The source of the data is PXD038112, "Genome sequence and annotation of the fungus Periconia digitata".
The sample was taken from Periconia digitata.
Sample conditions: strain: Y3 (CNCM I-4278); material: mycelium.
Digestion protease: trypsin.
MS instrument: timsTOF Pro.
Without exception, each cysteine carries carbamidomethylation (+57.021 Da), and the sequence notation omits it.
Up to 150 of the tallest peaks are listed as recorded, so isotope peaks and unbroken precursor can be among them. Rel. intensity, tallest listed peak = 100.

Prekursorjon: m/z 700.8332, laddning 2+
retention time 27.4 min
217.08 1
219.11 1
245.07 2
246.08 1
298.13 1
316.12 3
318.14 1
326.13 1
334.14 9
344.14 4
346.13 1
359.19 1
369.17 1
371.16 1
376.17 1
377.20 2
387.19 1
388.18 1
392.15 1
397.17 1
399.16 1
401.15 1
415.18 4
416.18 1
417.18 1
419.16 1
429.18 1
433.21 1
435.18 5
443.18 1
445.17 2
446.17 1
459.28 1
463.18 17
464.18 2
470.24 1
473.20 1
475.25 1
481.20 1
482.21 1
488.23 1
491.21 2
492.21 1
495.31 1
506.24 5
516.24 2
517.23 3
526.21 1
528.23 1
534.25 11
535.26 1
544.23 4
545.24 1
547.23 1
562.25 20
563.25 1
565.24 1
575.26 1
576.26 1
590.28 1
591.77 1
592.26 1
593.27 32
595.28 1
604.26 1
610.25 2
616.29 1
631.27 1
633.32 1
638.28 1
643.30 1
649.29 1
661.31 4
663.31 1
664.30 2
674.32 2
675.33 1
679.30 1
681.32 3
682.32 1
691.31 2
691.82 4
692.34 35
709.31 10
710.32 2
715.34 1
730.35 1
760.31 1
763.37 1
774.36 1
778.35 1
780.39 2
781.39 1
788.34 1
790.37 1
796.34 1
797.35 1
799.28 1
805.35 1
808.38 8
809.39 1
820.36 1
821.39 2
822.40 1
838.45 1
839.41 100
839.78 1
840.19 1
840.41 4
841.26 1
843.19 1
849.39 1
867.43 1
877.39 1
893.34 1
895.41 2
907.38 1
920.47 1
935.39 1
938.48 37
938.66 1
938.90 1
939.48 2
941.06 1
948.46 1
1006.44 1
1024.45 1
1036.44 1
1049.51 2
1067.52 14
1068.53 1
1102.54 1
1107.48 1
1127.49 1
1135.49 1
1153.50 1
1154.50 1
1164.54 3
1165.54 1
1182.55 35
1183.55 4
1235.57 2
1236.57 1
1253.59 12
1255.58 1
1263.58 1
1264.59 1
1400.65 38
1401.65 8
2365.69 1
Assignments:
y3	377.20
y4	506.24
y5	593.27
y6	692.34
y7	839.41
y8	938.48
y9	1067.52
y10	1182.55
y10^2+	591.77
y11	1253.59
b2	219.11
b3	334.14
b4	463.18
b5	562.25
b6	709.31
b7	808.38
b8	895.41
b9	1024.45
b10	1153.50
y3-18	359.19
y4-18	488.23
y5-18	575.26
y6-18	674.32
y7-18	821.39
y8-18	920.47
y9-18	1049.51
y10-18	1164.54
y11-18	1235.57
b4-18	445.17
b5-18	544.23
b6-18	691.31
b7-18	790.37
b8-18	877.39
b9-18	1006.44
b10-18	1135.49
a4	435.18
a5	534.25
a6	681.32
a7	780.39
precursor-18^2+	691.82
precursor	1400.65
int(DE)	245.07
int(DEV-18)	326.13
int(DEV)	344.14
int(ADEV)	415.18
int(EVFV)	475.25
int(DEVF)	491.21
int(ADEV) M+1	416.18
b4-18 M+1	446.17
b4 M+1	464.18
int(DEVF) M+1	492.21
a5 M+1	535.26
b5-18 M+1	545.24
b5 M+1	563.25
y6-18 M+1	675.33
a6 M+1	682.32
b6 M+1	710.32
a7 M+1	781.39
b7 M+1	809.39
y7 M+1	840.41
y8 M+1	939.48
y9 M+1	1068.53
b10 M+1	1154.50
y10-18 M+1	1165.54
y10 M+1	1183.55
y11-18 M+1	1236.57
precursor M+1	1401.65
Peptide call: FADEVFVSEETK [99%]
Mods: none
Formula: C63H93N13O23
Calculated monoisotopic mass: 1399.6507 Da
Share of listed intensity explained: 89%
Backbone bonds with an ion: 10 of 11